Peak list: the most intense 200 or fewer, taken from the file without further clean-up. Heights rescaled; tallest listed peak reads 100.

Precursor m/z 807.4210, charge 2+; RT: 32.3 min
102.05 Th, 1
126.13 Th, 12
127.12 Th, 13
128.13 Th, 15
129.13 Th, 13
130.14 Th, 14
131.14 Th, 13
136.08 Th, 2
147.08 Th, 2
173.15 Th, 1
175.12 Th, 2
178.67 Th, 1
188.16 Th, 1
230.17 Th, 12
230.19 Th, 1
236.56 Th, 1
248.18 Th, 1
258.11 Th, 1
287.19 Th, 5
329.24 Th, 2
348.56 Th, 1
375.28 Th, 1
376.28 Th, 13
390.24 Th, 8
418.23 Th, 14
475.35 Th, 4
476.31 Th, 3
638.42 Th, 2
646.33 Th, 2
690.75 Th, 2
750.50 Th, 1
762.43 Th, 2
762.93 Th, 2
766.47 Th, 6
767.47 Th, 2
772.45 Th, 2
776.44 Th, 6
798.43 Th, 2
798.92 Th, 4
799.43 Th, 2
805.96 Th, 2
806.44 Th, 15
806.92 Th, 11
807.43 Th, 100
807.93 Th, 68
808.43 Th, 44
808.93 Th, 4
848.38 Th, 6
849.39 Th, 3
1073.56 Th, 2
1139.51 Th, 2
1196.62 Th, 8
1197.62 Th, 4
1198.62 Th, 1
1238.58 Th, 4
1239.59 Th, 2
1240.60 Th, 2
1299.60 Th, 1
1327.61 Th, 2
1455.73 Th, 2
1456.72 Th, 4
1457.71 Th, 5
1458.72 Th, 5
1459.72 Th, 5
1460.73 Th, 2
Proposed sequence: [+229.1629]-GMPMSDQYVK[+229.1629]
Estimated probability: 99%
Error: -5.2 ppm
Intensity explained: 80%
Bond coverage: 7 of 9
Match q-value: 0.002
Protein match: AP-3 complex subunit delta-1 (Ap3d1, O54774)
Residues: 717-726
Species: Mus musculus
Measured neutral mass: 1612.827 Da
Peptide ends: one end was not made by the enzyme
Identified fragments: y1 at 376.28 | y2 at 475.35 | y3 at 638.42 | y4 at 766.47 | y8 at 1196.62 | b1 at 287.19 | b2 at 418.23 | b4 at 646.33 | b6 at 848.38 | b8 at 1139.51 | b9 at 1238.58 | a2 at 390.24 | parent-NH3++ at 798.92 | parent++ at 807.43 | imm(Y) at 136.08 | tag ion at 230.17 | tag reporter at 126.13 | tag reporter at 127.12 | tag reporter at 128.13 | tag reporter at 129.13 | tag reporter at 130.14 | tag reporter at 131.14 | y4 M+1 at 767.47 | parent++ M+1 at 807.93 | parent++ M+2 at 808.43 | parent++ M+3 at 808.93 | y8 M+1 at 1197.62 | y8 M+2 at 1198.62 | b9 M+1 at 1239.59 | b9 M+2 at 1240.60

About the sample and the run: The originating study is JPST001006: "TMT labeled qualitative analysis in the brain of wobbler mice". The sample comes from Mus musculus. Brain proteins digested, TMT-labelled, pooled, high-pH reversed-phase fractionated; LC-MS/MS on Q Exactive. Digestion: trypsin. Acquisition instrument: Q Exactive.